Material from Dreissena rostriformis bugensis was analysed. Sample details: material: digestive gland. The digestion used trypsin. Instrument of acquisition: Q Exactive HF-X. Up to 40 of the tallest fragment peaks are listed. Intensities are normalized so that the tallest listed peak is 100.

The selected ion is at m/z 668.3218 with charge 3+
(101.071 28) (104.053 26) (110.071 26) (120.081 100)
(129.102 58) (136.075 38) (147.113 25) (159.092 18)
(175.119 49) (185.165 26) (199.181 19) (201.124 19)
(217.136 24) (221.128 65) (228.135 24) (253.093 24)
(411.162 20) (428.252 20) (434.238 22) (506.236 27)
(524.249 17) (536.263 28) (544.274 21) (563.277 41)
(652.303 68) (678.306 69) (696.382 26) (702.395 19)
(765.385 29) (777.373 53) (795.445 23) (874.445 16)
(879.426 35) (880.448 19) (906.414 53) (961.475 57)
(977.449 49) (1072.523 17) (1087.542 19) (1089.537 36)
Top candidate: DHASIQINFAEVDETTGR
Probability correct: 0.99
Calculated monoisotopic mass: 2001.9392 Da
Matched intensity: 56%
Bonds covered: 13 of 17
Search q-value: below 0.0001
Protein: 40S ribosomal protein S21 (DPMN_083403, A0A9D3YCS1)
Measured neutral mass: 2001.944 Da
Order not shown by the fragments: D1-H2, A3-S4, T15-G17
Peaks accounted for:
  101.071 Imm-Q
  110.071 Imm-H
  120.081 Imm-F
  175.119 y1
  201.124 int SI
  228.135 int IN
  253.093 b2
  411.162 b4
  434.238 y4
  506.236 b5-H2O
  524.249 b5
  563.277 y5
  652.303 b6
  678.306 y6
  765.385 b7
  777.373 y7
  879.426 b8
  906.414 y8
  977.449 y9